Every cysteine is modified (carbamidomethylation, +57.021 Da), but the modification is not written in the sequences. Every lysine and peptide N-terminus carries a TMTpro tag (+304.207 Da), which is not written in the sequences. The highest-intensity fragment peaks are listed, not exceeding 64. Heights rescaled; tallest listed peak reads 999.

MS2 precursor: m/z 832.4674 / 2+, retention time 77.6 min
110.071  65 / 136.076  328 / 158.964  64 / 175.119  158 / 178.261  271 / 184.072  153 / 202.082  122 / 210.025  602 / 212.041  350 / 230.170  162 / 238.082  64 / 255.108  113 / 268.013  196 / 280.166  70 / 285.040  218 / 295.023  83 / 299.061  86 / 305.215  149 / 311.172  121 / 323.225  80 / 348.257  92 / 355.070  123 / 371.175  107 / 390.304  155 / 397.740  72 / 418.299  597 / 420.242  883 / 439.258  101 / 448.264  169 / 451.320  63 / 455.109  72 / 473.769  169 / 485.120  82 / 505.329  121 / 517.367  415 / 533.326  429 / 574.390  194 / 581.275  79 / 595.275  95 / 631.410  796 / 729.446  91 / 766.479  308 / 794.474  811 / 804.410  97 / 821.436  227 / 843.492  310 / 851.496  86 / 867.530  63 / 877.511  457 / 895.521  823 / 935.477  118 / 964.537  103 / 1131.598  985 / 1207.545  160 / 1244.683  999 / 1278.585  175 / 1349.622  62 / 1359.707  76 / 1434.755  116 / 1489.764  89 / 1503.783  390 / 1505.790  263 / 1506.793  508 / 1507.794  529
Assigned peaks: 175.12 -> y1 +R | 821.44 -> y6 | 935.48 -> y7 +N | 1131.60 -> y9 +PV | 1244.68 -> y10 +I | 420.24 -> b1 +D | 533.33 -> b2 +I | 729.45 -> b4 +PV | 843.49 -> b5 +N | 804.41 -> y6-NH3 | 505.33 -> a2 | 311.17 -> internal-PVN | 371.18 -> internal-PLC | 136.08 -> imm Y | 305.22 -> tag ion
Rank 1: DIPVNPLCIYR
ID confidence: probable
Formula: C69[13C]7H123N17[15N]2O20S | Backbone bonds with an ion: 5 of 10 | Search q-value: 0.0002 | Protein: Antithrombin-III (Serpinc1, P32261) | Residues: 47-57 | Taxon: Mus musculus | Observed mass: 1662.920 Da

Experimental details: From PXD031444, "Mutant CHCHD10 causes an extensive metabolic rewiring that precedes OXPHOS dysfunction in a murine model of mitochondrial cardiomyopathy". Source organism: Mus musculus. Recorded for this sample: material: heart. Enzyme: trypsin. The instrument was Orbitrap Fusion Lumos, and the fragmentation method was HCD.